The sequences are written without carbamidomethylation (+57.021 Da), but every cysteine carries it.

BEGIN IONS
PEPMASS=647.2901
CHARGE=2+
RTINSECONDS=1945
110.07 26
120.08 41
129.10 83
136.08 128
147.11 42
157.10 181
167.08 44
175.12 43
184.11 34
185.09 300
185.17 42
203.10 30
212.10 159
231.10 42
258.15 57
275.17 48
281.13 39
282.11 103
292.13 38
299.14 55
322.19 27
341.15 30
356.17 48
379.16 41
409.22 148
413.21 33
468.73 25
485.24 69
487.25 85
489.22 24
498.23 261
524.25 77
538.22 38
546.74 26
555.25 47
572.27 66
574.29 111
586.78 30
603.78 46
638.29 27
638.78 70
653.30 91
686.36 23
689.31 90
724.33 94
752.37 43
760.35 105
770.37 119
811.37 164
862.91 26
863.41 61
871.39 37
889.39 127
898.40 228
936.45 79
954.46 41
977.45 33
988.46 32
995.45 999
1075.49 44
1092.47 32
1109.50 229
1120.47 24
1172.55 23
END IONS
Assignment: SPNPSSAEN(deam)SFR
Match confidence: 0.99
Close rivals: none found
Calculated mass: 1292.5633 Da
Error: +1.8 ppm
Protein: GRAM domain-containing protein 2B (GRAMD2B, Q96HH9)
Interpreted peaks: 120.08 (Imm-F), 157.10 (a2), 167.08 (b2-H2O), 175.12 (y1), 184.11 (internal-PN-CO), 185.09 (b2), 212.10 (internal-PN), 281.13 (b3-H2O), 282.11 (b3-NH3), 299.14 (b3), 322.19 (y2), 379.16 (b4-NH3), 409.22 (y3), 489.22 (y9-H2O++), 498.23 (y9++), 524.25 (y4), 555.25 (y10++), 603.78 (y11++), 638.29 (precursor-H2O++), 638.78 (precursor-NH3++), 653.30 (y5), 724.33 (y6), 811.37 (y7), 898.40 (y8), 995.45 (y9), 1092.47 (y10-NH3), 1109.50 (y10)
Probably co-isolated: SPTAQSPTPSVEADSPDQK, 3+, precursor 647.97. Ions: 147.11 (y1), 275.17 (y2), 485.24 (b5), 487.25 (y4), 572.27 (b6), 574.29 (y5), 689.31 (y6), 760.35 (y7), 770.37 (b8), 889.39 (y8), 954.46 (b10), 988.46 (y9), 1172.55 (y11)

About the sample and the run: The origin of the sample is Homo sapiens. For these spectra the fragmentation method was HCD.